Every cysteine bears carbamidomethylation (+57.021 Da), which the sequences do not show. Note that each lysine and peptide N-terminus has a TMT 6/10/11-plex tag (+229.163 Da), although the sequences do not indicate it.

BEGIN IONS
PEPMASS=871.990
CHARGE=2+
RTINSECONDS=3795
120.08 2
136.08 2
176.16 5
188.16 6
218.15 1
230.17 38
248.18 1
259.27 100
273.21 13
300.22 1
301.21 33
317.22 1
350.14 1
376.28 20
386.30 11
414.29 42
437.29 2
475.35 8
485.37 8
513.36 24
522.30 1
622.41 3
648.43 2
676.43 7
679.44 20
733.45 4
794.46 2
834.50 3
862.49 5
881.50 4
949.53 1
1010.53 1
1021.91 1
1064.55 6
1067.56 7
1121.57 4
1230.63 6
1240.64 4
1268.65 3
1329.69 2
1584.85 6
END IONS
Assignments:
* 376.28 = y1
* 475.35 = y2
* 622.41 = y3
* 679.44 = y4
* 794.46 = y5
* 881.50 = y6
* 1010.53 = y7
* 1067.56 = y8
* 1230.63 = y9
* 1329.69 = y10
* 301.21 = b1
* 414.29 = b2
* 513.36 = b3
* 676.43 = b4
* 733.45 = b5
* 862.49 = b6
* 949.53 = b7
* 1064.55 = b8
* 1121.57 = b9
* 1268.65 = b10
* 273.21 = a1
* 386.30 = a2
* 485.37 = a3
* 648.43 = a4
* 834.50 = a6
* 1240.64 = a10
* 350.14 = int YGE
* 120.08 = F immonium
* 136.08 = Y immonium
* 230.17 = tag ion
Plausible peptides:
* ALVYGESDGFVK, 99%
Calculated mass: 1741.9656 Da; Explained intensity: 70%; Cleavages seen: 11 of 11; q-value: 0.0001; Observed mass: 1741.965 Da

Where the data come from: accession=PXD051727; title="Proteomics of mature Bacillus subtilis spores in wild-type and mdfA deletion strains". This one is from Bacillus subtilis PY79. Sample details: strain: PY79; material: mature spores; extract: high pH reversed-phase peptide fraction; fraction: 4. Digestion was done with trypsin. The instrument used was Orbitrap Fusion.